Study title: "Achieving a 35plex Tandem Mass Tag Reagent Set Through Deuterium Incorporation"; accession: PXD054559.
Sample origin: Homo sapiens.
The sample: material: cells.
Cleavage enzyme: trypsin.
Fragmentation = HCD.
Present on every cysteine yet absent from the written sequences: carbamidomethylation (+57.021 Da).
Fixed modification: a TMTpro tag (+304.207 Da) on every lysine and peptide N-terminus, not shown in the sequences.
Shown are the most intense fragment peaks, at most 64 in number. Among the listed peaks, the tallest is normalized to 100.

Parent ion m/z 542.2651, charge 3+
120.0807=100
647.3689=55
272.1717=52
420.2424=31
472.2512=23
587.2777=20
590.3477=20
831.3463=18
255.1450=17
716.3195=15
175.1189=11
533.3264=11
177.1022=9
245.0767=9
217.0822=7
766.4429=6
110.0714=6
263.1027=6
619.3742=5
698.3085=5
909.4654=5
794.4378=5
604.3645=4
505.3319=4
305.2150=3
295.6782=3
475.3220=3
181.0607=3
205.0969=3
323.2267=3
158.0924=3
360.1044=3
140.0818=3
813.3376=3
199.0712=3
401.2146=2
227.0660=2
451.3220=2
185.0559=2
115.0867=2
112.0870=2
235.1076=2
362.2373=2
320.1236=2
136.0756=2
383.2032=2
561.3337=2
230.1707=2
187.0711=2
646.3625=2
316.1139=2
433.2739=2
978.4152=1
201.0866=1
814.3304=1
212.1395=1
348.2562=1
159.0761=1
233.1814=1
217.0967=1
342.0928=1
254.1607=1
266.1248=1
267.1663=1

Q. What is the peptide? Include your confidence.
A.
  DLGGFDEDAEPR - confident

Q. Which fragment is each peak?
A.
| m/z | ion |
|---|---|
| 112.0870 | imm. R-NH3 |
| 120.0807 | imm. F |
| 158.0924 | y1-NH3 |
| 159.0761 | int(DA-CO) |
| 175.1189 | y1 |
| 177.1022 | int(GF-CO) |
| 187.0711 | int(DA) |
| 201.0866 | int(AE) |
| 205.0969 | int(GF) |
| 217.0822 | int(DE-CO) |
| 227.0660 | int(DE-H2O) |
| 235.1076 | int(FD-CO) |
| 245.0767 | int(DE) |
| 254.1607 | y2-H2O |
| 255.1450 | y2-NH3 |
| 263.1027 | int(FD) |
| 272.1717 | y2 |
| 305.2150 | tag ion |
| 316.1139 | int(EDA) |
| 320.1236 | int(GFD) |
| 342.0928 | int(DED-H2O) |
| 360.1044 | int(DED) |
| 383.2032 | y3-H2O |
| 401.2146 | y3 |
| 420.2424 | b1 |
| 472.2512 | y4 |
| 505.3319 | a2 |
| 533.3264 | b2 |
| 587.2777 | y5 |
| 590.3477 | b3 |
| 619.3742 | a4 |
| 647.3689 | b4 |
| 698.3085 | y6-H2O |
| 716.3195 | y6 |
| 766.4429 | a5 |
| 794.4378 | b5 |
| 813.3376 | y7-H2O |
| 831.3463 | y7 |
| 909.4654 | b6 |
| 978.4152 | y8 |

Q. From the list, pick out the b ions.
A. b1, b2, b3, b4, b5 and b6.

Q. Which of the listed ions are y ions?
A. y1, y2, y3, y4, y5, y6, y7 and y8.